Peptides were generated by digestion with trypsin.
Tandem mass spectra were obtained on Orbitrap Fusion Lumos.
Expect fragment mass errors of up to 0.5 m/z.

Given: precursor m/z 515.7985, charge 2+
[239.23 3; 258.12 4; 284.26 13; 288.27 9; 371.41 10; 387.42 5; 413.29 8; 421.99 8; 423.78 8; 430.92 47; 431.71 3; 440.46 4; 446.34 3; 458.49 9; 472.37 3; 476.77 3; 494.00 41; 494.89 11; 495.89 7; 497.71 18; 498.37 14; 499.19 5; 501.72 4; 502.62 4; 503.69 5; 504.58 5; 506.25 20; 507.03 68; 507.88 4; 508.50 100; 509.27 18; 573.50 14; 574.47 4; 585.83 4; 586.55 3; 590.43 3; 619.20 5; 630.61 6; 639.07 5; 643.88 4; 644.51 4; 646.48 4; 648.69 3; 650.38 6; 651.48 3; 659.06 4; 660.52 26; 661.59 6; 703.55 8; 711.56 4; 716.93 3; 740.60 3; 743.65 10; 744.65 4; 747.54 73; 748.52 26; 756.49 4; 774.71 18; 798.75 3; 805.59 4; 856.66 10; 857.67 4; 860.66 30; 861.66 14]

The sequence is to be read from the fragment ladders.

A neutral mass of 1029.582 Da follows from the precursor at m/z 515.7985 with charge 2+.

y ladder, read from the C-terminal end, beginning with water plus a proton (19.018):
y2 288.27: +269.25 = tentatively L/I + R, order unknown
y3 387.42: +99.15 = V
y4 458.49: +71.07 = A
y6 660.52: +202.03 = tentatively A + M, or C + V, or D + S, or T + T, order unknown
y7 747.54: +87.02 = S
y8 860.66: +113.12 = L/I
From the end of the y ladder to the whole peptide (MH+): 169.93 = tentatively A + V, or G + L/I, order unknown

We read the b series from the N-terminus, starting from a proton (1.007):
b 284.26: +283.25 = tentatively P + W, order unknown
b 371.41: +87.15 = S
b 644.51: +273.10 = tentatively S + W, order unknown
b 743.65: +99.14 = V
b 856.66: +113.01 = L/I
From the last b ion to the whole peptide (MH+, less water): 155.92 = R

Partial sequence: [169.93]LS[202.03]AVLR. L = Leu or Ile.

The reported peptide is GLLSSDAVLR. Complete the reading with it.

169.93: GL, 170.106 by calculation
202.03: SD, 202.059 by calculation
The peptide's calculated mass is 1029.582 Da.

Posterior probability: 99%
Peak assignments:
y2	288.27
y3	387.42
y4	458.49
y6	660.52
y7	747.54
y8	860.66
y8^2+	430.92
b3	284.26
b4	371.41
b7	644.51
b8	743.65
b9	856.66
y8-H2O^2+	421.99
y5 or b6	573.50
p-H2O^2+	507.03
y6 isotope	661.59
b8 isotope	744.65
y7 isotope	748.52
b9 isotope	857.67
y8 isotope	861.66